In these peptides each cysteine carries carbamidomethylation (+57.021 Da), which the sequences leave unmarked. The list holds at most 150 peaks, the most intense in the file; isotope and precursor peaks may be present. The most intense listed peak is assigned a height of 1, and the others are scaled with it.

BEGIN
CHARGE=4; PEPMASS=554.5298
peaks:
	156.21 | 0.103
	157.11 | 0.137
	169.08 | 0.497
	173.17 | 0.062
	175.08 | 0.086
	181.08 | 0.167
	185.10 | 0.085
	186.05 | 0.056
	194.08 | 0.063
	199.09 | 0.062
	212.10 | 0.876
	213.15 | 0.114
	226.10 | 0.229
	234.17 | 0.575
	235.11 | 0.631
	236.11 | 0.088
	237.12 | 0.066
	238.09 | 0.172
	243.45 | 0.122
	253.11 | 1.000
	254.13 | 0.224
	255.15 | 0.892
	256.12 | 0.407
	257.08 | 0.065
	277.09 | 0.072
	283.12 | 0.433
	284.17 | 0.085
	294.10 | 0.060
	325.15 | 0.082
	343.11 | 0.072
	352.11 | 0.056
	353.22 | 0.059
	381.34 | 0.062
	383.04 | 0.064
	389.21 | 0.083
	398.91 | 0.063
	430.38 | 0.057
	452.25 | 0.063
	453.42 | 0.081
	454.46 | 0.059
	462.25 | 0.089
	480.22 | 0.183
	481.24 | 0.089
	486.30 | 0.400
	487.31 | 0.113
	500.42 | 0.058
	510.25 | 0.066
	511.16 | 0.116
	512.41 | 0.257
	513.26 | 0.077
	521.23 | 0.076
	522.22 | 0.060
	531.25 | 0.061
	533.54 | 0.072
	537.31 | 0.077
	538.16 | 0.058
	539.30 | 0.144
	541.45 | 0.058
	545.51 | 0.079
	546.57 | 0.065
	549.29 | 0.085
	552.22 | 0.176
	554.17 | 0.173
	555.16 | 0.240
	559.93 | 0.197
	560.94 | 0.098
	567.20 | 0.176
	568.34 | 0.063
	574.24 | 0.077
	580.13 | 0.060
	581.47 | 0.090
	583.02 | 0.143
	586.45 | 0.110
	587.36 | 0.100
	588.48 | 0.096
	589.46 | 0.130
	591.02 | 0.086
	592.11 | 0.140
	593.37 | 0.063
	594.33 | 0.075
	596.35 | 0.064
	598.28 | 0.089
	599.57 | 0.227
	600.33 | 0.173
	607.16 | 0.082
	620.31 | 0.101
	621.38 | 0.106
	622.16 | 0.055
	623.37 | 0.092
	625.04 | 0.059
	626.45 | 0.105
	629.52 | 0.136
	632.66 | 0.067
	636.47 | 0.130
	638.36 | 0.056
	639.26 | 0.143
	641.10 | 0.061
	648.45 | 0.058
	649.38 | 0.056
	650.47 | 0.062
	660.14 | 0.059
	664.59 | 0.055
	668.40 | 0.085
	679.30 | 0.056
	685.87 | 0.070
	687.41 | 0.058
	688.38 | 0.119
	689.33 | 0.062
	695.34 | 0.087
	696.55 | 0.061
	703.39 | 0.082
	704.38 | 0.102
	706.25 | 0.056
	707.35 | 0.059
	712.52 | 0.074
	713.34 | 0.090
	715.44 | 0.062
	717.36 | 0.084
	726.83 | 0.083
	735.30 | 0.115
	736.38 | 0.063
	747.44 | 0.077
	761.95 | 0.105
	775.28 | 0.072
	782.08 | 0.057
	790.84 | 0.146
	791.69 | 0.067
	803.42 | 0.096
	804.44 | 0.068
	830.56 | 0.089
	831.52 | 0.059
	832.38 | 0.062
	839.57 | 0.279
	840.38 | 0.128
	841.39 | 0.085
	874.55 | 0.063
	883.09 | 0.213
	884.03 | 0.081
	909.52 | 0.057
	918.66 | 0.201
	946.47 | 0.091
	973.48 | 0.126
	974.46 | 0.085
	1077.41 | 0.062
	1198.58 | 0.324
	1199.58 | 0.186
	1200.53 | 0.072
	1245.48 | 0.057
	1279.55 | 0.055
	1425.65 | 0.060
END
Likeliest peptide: GPGAPASPSASHPQGLDTTPK[Label:13C(6)15N(2)]PH
Conf.: very strong
Modified residues: a heavy SILAC label on K21 | Formula: C89[13C]6H147N27[15N]2O32 | Precursor error: -0.4 ppm | Bonds covered: 18 of 22 | Protein match: Rho GTPase-activating protein 4 (ARHGAP4, P98171) | Location: 924-946 | Taxon: Homo sapiens
Fragment matches:
- y1, 156.21
- b3-H2O, 194.08
- b3, 212.10
- y2-H2O, 235.11
- y2, 253.11
- a4, 255.15
- b4, 283.12
- y3, 389.21
- y4, 486.30
- y4 isotope, 487.31
- y5, 587.36
- b15++, 650.47
- y12++, 668.40
- y6, 688.38
- y6 isotope, 689.33
- y14++, 747.44
- y15++, 790.84
- y7, 803.42
- y16++, 839.57
- y17++, 883.09
- y18++, 918.66
- y9, 973.48
- y9 isotope, 974.46
- y11, 1198.58
- y11 isotope, 1199.58

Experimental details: Organism: Homo sapiens. Data acquired on Orbitrap Fusion. The fragment scans are low resolution (about ±0.5 m/z).